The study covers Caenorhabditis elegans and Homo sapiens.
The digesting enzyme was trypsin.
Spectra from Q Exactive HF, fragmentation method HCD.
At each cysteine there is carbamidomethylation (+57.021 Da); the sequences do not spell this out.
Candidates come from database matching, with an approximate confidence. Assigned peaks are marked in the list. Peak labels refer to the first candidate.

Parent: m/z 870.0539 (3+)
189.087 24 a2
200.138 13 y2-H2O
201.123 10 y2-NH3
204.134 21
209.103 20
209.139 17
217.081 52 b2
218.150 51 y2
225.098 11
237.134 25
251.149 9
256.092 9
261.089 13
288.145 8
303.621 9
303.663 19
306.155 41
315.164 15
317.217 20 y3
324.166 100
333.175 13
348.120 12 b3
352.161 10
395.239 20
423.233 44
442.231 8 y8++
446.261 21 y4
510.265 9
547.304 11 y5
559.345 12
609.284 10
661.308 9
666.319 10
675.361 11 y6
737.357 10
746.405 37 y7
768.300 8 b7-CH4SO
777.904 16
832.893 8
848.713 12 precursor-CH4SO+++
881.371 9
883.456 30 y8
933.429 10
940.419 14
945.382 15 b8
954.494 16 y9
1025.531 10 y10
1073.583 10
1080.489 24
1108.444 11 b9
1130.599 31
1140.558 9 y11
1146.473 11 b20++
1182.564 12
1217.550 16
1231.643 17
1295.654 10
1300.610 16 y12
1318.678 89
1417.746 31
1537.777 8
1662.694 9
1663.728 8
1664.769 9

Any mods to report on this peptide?
Modified: yes (oxidation on M5).

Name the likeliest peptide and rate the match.
SEMEM(+15.99)AHLYSLCDAAHAQTEVAK (prob. 95%)

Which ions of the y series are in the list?
y2, y3, y4, y5, y6, y7, y8, y9, y10, y11 and y12.

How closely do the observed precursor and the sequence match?
m/z calculated: 870.0541. Resulting error: -0.2 ppm.

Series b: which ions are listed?
b2, b3, b8, b9 and b20.